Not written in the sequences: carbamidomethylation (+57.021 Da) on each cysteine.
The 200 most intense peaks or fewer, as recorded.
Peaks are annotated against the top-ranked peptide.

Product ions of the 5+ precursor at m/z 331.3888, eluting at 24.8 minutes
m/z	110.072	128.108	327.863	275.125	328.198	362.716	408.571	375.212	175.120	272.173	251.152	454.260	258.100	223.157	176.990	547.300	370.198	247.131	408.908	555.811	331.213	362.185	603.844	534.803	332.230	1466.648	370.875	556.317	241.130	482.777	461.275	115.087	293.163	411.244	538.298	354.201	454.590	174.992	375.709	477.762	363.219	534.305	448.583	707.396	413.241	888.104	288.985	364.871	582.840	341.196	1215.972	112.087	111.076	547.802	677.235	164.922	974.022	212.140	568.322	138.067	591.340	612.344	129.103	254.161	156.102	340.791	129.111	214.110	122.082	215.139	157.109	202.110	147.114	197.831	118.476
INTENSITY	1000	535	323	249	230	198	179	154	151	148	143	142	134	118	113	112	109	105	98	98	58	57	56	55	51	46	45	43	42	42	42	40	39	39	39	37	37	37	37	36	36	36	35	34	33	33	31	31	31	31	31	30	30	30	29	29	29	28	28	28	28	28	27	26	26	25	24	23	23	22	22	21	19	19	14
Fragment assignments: 175.120 (y1), 272.173 (y2), 362.716 (y6^2+), 327.863 (y8^3+), 555.811 (y9^2+), 370.875 (y9^3+), 408.571 (y10^3+), 454.260 (y11^3+), 156.102 (b1), 293.163 (b2), 157.109 (y1-H2O), 254.161 (y2-H2O), 411.244 (y3-NH3), 707.396 (y6-NH3), 354.201 (y6-NH3^2+), 482.777 (y8-NH3^2+), 547.300 (y9-NH3^2+), 603.844 (y10-NH3^2+), 128.108 (a1), 223.157 (int HL-CO), 247.131 (int HH-CO), 251.152 (int HL), 275.125 (int HH), 110.072 (Imm-H), 112.087 (Imm-R-NH3), 111.076 (Imm-H 13C), 129.111 (a1 13C), 328.198 (y8^3+ 13C), 363.219 (y6^2+ 13C), 408.908 (y10^3+ 13C), 454.590 (y11^3+ 13C), 547.802 (y9-NH3^2+ 13C), 556.317 (y9^2+ 13C)
Peptide call: (+42.01)-IHHLETRPAQRPR
Assignment confidence: secure, 99%
Mods: acetylation on the N-terminus; Precursor mass error: +3.4 ppm; Matched intensity: 72%; Species: Homo sapiens; Residues the ladder does not order: T6-R7, P8-R11

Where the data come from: Origin (species): Homo sapiens. Digestion enzyme: trypsin. Fragmentation was done with HCD.